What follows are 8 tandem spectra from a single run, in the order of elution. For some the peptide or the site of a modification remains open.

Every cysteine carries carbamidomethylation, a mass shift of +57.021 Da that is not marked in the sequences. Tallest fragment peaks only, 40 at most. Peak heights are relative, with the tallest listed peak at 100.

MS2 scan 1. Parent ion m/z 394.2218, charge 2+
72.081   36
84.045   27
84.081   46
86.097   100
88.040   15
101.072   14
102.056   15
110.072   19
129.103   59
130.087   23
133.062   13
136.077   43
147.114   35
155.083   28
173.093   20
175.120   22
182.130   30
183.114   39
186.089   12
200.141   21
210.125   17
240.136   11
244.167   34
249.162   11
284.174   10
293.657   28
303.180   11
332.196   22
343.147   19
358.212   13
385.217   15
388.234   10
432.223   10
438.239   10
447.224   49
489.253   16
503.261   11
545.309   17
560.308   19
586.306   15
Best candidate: QVLGNKE
Certainty: good
Runners-up: none found
Elemental formula: C33H58N10O12 | Calculated monoisotopic mass: 786.4236 Da | From protein: Nicotinamide/nicotinic acid mononucleotide adenylyltransferase 1 (NMA1, Q06178) | Measured neutral mass: 786.429 Da | Order taken from the database: Q1-V2, G4-E7
Assignments: imm. V = 72.081; imm. E-H2O = 84.045; imm. K-NH3 = 84.081; imm. L/I = 86.097; a1 = 101.072; imm. E = 102.056; a2 = 200.141; b2-H2O = 210.125; precursor-H2O++ = 385.217; y4 = 447.224; y5 = 560.308

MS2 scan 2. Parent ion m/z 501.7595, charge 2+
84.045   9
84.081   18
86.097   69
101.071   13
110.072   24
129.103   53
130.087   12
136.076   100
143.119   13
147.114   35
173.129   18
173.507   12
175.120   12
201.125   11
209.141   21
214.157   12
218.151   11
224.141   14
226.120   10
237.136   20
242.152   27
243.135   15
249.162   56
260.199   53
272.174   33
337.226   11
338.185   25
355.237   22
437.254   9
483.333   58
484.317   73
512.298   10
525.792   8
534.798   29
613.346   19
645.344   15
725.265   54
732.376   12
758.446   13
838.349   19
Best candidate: AAQSPEMIR
Certainty: good
Runners-up: none found
Elemental formula: C41H71N13O14S | Calculated monoisotopic mass: 1001.4964 Da | From protein: 4-aminobutyrate aminotransferase (UGA1, P17649) | Measured neutral mass: 1001.504 Da | Order taken from the database: A1-Q3, P5-I8
Assignments: imm. E-H2O = 84.045; imm. L/I = 86.097; imm. Q = 101.071; y1 = 175.120; y5 = 645.344; y6 = 732.376

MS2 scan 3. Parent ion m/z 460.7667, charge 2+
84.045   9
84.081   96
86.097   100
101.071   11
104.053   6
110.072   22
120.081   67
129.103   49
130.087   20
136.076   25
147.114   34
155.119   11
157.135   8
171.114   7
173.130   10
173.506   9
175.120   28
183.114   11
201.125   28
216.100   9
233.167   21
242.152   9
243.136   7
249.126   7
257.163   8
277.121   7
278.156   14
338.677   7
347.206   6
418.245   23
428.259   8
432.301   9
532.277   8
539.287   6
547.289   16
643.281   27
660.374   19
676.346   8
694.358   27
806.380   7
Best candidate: FIKDELR
Certainty: good
Runners-up: none found
Elemental formula: C42H69N11O12 | Calculated monoisotopic mass: 919.5127 Da | From protein: 26S proteasome regulatory subunit 8 homolog (RPT6, Q01939) | Measured neutral mass: 919.519 Da | Order taken from the database: F1-I2, D4-L6
Assignments: imm. E-H2O = 84.045; imm. K-NH3 = 84.081; imm. L/I = 86.097; imm. F = 120.081; y1 = 175.120; a2 = 233.167; y4 = 532.277; y5 = 660.374

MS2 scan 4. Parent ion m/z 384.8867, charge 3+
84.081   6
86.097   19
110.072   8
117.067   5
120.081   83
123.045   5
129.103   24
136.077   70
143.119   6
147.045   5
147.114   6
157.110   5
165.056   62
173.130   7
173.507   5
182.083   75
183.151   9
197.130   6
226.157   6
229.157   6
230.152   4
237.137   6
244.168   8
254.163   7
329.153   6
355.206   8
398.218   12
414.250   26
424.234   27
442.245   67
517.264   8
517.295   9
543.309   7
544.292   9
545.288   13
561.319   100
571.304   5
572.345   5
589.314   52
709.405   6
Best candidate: SGSIVHINTPK
Certainty: good
Runners-up: none found
Elemental formula: C50H85N15O16 | Calculated monoisotopic mass: 1151.6299 Da | From protein: L-threo-3-hydroxyaspartate ammonia-lyase (SRY1, P36007) | Measured neutral mass: 1151.638 Da | Order taken from the database: S1-V5, I7-T9
Assignments: imm. K-NH3 = 84.081; imm. L/I = 86.097; imm. H = 110.072; a2 = 117.067; y1-H2O = 129.103; y1 = 147.114; y2-H2O = 226.157; y2 = 244.168; y6++ = 355.206; y5 = 572.345; y6 = 709.405

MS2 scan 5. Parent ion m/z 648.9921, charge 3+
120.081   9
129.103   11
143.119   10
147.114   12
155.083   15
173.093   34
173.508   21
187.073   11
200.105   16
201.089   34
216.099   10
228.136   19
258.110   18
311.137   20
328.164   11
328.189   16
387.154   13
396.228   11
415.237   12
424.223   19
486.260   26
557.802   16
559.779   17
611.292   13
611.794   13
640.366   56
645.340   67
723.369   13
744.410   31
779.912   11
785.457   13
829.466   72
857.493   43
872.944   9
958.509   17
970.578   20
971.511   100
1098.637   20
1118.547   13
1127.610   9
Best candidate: AEGEIDVLM(+15.99)PGYTHLQR
Certainty: good
Runners-up: none found
Elemental formula: C84H133N23O28S | Calculated monoisotopic mass: 1943.9411 Da | From protein: Argininosuccinate lyase (ARG4, P04076) | Measured neutral mass: 1943.954 Da | Order taken from the database: A1-E2, D6-L8, P10-R17
Assignments: a2 = 173.093; b2 = 201.089; b3 = 258.110; internal IDV = 328.189; b4 = 387.154; y8++ = 486.260; y9++ = 559.779; y12++ = 723.369; y13++ = 779.912; y15++ = 872.944; y8 = 971.511; y9 = 1118.547

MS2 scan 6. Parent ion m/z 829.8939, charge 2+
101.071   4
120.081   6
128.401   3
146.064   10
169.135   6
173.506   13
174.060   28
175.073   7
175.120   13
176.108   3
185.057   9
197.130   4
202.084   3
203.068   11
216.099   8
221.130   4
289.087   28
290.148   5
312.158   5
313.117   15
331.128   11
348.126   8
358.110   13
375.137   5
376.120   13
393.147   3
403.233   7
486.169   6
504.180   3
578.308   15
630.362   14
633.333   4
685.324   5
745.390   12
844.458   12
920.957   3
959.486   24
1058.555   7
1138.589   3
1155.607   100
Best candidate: (+42.01)-MDSQPVDVDNIIDR
Certainty: firm
Runners-up: none found
Elemental formula: C68H111N19O27S | Calculated monoisotopic mass: 1657.7618 Da | From protein: Serine/threonine-protein phosphatase PP1-2 (GLC7, P32598) | Measured neutral mass: 1657.773 Da | Order taken from the database: N10-I11
Assignments: imm. Q = 101.071; a1 = 146.064; internal PV-CO = 169.135; b1 = 174.060; internal DS-CO = 175.073; y1 = 175.120; internal DS-H2O = 185.057; internal PV = 197.130; internal DS = 203.068; internal SQ = 216.099; b2 = 289.087; y2 = 290.148; internal PVD = 312.158; internal DSQ-H2O = 313.117; internal DSQ = 331.128; a3 = 348.126; b3-H2O = 358.110; b3 = 376.120; y3 = 403.233; b4-H2O = 486.169; b4 = 504.180; y10++ = 578.308; y5 = 630.362; y11-H2O++ = 633.333; y6 = 745.390; y7 = 844.458; y8 = 959.486; y9 = 1058.555; y10-NH3 = 1138.589; y10 = 1155.607

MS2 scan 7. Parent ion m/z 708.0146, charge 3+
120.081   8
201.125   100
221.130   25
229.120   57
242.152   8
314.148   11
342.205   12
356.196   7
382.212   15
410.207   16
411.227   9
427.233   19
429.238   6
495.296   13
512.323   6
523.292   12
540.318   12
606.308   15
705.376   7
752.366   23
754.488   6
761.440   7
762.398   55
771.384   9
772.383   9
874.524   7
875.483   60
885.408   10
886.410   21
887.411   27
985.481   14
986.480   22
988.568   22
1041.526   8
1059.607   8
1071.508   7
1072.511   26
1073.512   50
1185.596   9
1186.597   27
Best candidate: TFQLEPSMFGLEEHELSK
Certainty: tentative
Runners-up: none found
Measured neutral mass: 2121.022 Da
Assignments: imm. F = 120.081; a2 = 221.130; y13++ = 752.366; y9 = 1041.526

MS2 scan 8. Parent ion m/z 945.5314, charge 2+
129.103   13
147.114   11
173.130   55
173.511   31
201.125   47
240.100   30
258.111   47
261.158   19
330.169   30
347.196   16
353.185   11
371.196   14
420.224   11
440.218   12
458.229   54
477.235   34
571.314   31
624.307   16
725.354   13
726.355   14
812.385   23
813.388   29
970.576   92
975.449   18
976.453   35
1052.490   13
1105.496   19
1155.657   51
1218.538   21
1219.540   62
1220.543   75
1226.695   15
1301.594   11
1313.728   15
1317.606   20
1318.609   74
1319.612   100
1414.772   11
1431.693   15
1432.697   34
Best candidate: SALSDSDKITLDVATLIK
Certainty: tentative
Runners-up: none found
Measured neutral mass: 1889.048 Da
Assignments: y1-H2O = 129.103; y1 = 147.114

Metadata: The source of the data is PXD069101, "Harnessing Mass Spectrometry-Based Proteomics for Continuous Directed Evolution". Taxon: Saccharomyces cerevisiae. Recorded for this sample: method: nano C18 LC, Orbitrap Fusion DDA, label-free. Proteolytic enzyme: trypsin. Which fragmentation method? HCD.